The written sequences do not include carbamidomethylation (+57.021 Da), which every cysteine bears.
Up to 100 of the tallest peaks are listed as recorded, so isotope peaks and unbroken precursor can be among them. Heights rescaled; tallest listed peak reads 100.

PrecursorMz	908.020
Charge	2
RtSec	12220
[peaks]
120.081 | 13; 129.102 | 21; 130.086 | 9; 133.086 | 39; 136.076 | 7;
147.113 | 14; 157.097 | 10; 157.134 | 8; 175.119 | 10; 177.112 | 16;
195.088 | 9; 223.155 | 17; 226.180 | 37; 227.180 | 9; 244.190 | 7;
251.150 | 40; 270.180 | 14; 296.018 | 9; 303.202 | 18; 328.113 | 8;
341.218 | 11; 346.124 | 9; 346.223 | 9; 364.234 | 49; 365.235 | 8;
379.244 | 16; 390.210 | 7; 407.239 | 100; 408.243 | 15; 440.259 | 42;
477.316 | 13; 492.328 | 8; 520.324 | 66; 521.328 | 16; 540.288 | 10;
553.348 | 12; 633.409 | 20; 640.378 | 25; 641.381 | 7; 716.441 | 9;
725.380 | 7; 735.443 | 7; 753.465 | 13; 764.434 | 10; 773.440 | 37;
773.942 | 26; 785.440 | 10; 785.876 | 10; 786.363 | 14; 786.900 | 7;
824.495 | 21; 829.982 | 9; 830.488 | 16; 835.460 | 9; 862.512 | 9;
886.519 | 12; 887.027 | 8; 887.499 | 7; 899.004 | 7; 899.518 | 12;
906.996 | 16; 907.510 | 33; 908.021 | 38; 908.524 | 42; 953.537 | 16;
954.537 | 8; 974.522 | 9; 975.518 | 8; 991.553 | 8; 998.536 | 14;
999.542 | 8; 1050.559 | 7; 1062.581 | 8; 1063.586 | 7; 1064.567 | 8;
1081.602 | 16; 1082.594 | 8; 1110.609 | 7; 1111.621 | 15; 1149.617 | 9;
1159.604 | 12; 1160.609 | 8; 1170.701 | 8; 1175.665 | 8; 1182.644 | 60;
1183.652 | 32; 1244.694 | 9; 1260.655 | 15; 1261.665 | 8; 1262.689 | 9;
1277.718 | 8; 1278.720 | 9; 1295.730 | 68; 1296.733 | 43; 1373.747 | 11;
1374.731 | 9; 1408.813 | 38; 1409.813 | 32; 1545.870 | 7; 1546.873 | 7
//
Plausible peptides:
1) (+43.01)-ILHLLTQEALSIHGVK [secure]
PTMs: carbamylation on the N-terminus; Elemental formula: C82H139N23O23; Intensity explained: 72%; Protein match: Delta-1-pyrroline-5-carboxylate synthase (ALDH18A1, P54886); Neutral mass: 1814.025 Da; Order not fixed by the main ion series: none
Peak annotations: 129.102: a1, 130.086: y1-NH3, 147.113: y1, 157.097: b1, 195.088: internal HG, 223.155: internal LH-CO, 251.150: internal LH, 270.180: b2, 303.202: y3, 364.234: internal LHL, 365.235: internal LHL isotope, 379.244: a3, 407.239: b3, 408.243: b3 isotope, 440.259: y4, 477.316: internal LHLL, 492.328: a4, 520.324: b4, 521.328: b4 isotope, 553.348: y5, 633.409: b5, 640.378: y6, 641.381: y6 isotope, 716.441: b6-H2O, 735.443: y7-H2O, 753.465: y7, 764.434: y14-H2O++, 773.440: y14++, 773.942: y14++ isotope, 785.440: b14++, 824.495: y8, 829.982: y15++, 830.488: y15++ isotope, 862.512: b7, 899.518: prec-NH3++, 908.021: prec++, 908.524: prec++ isotope, 953.537: y9, 954.537: y9 isotope, 974.522: b8-NH3, 975.518: b8-NH3 isotope, 991.553: b8, 1062.581: b9, 1063.586: b9 isotope, 1064.567: y10-NH3, 1081.602: y10, 1175.665: b10, 1182.644: y11, 1183.652: y11 isotope, 1244.694: b11-H2O, 1262.689: b11, 1277.718: y12-H2O, 1278.720: y12-NH3, 1295.730: y12, 1296.733: y12 isotope, 1408.813: y13, 1409.813: y13 isotope, 1545.870: y14, 1546.873: y14 isotope

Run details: Sample organism: Homo sapiens. Recorded for this sample: run type: fraction series; strain: HEK293; material: cells; dose: 250 µg peptide; fraction: 05. Proteins were subjected to digestion with trypsin. Acquired with HCD fragmentation.